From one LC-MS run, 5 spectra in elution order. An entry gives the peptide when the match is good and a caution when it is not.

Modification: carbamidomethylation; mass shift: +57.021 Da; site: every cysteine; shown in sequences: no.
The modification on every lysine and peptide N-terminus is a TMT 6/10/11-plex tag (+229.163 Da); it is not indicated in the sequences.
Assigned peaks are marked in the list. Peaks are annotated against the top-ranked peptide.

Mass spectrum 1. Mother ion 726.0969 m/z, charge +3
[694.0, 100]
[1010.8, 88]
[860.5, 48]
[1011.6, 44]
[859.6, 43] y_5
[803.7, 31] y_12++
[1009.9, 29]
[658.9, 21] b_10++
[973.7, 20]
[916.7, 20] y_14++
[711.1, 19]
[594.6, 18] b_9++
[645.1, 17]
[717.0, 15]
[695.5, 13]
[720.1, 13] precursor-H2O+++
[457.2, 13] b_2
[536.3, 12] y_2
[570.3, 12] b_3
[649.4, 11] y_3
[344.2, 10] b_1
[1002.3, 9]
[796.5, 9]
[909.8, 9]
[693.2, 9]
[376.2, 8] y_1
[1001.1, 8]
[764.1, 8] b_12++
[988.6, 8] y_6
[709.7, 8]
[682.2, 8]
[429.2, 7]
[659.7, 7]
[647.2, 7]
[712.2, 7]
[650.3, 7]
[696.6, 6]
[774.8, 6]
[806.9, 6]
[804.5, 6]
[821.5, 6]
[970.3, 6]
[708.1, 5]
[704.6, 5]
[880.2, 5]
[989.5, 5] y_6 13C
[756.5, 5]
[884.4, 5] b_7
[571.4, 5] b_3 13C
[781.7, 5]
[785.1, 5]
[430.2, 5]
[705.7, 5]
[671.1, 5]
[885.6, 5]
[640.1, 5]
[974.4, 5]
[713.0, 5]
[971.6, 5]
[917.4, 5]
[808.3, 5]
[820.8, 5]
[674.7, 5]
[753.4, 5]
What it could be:
  NILGGTVFREPIICK with an M+1 precursor | 90%

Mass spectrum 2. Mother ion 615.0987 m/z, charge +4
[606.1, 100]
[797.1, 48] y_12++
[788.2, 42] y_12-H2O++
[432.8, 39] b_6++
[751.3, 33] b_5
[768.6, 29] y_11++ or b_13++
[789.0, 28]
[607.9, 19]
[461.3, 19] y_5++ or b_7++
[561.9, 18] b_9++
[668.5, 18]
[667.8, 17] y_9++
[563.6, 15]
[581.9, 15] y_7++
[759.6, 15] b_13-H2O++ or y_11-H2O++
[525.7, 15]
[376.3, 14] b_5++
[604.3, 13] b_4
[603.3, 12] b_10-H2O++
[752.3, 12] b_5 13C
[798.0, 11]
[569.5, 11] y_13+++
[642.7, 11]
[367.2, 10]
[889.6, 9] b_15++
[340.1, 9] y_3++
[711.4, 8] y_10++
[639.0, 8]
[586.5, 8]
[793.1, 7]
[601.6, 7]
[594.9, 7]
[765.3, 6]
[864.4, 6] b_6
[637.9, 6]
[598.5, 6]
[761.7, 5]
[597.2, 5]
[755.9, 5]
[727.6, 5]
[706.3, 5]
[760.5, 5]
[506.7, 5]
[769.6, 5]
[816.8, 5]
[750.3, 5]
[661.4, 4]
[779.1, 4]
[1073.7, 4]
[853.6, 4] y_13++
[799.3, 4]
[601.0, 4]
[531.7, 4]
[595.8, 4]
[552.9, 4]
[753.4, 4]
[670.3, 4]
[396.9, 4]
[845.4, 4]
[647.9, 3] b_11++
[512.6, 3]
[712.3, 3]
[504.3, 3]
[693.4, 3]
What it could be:
  MAATFIGNSTAIQELFKR with an M+1 precursor | 99%

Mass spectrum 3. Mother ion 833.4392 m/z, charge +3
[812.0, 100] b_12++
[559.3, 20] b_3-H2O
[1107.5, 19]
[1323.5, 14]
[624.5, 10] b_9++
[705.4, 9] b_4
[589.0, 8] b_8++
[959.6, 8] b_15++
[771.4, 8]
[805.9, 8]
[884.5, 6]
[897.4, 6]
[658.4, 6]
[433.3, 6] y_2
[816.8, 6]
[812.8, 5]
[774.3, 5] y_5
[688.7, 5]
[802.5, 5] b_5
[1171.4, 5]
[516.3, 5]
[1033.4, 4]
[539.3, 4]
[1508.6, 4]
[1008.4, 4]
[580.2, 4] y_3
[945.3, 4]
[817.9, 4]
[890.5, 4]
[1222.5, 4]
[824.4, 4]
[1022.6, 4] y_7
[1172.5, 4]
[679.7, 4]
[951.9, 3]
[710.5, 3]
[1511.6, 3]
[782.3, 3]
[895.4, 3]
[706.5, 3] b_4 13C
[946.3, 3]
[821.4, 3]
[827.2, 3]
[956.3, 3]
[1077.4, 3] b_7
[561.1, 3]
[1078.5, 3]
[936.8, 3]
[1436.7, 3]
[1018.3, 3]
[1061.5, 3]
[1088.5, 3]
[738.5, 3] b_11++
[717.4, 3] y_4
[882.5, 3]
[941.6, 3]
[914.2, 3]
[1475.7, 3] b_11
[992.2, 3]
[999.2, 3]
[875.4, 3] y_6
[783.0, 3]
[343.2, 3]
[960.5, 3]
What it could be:
  FLSQPFQVAEVFTGHM(+15.99)GK with an M+1 precursor | 80%
  FLSQPFQ(+0.98)VAEVFTGHM(+15.99)GK | 10%
Either deamidation, or the instrument picked a heavier isotope.

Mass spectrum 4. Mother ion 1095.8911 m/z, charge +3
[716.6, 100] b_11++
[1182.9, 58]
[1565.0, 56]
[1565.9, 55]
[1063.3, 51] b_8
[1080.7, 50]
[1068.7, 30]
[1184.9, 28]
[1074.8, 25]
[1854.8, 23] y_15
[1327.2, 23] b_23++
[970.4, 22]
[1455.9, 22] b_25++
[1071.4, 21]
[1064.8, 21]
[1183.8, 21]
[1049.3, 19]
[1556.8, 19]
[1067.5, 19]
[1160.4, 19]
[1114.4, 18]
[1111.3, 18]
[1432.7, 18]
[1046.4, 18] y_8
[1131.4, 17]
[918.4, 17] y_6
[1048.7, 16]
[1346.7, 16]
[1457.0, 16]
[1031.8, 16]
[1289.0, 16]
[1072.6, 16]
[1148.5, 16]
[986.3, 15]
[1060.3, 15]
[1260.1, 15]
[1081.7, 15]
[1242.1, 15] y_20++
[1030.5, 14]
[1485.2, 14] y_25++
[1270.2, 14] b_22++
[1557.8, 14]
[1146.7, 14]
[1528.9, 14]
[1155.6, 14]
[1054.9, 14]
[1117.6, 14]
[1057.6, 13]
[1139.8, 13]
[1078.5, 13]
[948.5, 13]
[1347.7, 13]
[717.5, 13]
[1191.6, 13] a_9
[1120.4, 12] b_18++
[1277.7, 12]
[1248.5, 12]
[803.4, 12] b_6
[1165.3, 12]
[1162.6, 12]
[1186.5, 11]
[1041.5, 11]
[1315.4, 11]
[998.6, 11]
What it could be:
  SGPFGQLFRPDN(+0.98)FIFGQTGAGNNWAK | 20%
  SGPFGQLFRPDNFIFGQ(+0.98)TGAGNNWAK | 10%
The site of the modification is ambiguous.

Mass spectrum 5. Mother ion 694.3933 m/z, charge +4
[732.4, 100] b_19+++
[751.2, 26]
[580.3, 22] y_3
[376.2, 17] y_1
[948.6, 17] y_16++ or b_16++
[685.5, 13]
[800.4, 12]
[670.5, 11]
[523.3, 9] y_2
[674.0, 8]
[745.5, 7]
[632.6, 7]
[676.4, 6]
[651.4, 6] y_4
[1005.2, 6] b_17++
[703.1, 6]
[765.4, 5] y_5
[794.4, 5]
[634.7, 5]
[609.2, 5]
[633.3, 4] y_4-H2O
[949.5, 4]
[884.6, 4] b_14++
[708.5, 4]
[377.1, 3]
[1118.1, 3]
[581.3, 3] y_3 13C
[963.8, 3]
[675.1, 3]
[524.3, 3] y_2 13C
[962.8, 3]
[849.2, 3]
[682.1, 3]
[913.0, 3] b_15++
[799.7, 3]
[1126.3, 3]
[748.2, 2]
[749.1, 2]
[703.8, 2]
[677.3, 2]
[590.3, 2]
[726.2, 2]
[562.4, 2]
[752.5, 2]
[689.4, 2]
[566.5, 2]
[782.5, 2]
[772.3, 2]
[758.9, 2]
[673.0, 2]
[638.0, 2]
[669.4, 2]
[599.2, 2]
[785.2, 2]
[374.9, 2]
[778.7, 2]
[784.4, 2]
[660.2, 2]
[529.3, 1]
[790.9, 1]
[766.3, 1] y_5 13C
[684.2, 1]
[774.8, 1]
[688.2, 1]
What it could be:
  M(+15.99)PPPLPTRVDFSLAGALNAGFK with an M+1 precursor | 55%
  MP(+15.99)PPLPTRVDFSLAGALNAGFK with an M+1 precursor | 10%
  MPP(+15.99)PLPTRVDFSLAGALNAGFK with an M+1 precursor | 10%
  MPPP(+15.99)LPTRVDFSLAGALNAGFK with an M+1 precursor | 10%
The site of the modification is ambiguous.

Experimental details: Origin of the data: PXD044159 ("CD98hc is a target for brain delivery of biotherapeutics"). The sample was sourced from Homo sapiens. The enzyme used for digestion was trypsin. Instrument: Orbitrap Fusion; fragmentation: CID. MS2 resolution: low (0.5 m/z tolerance).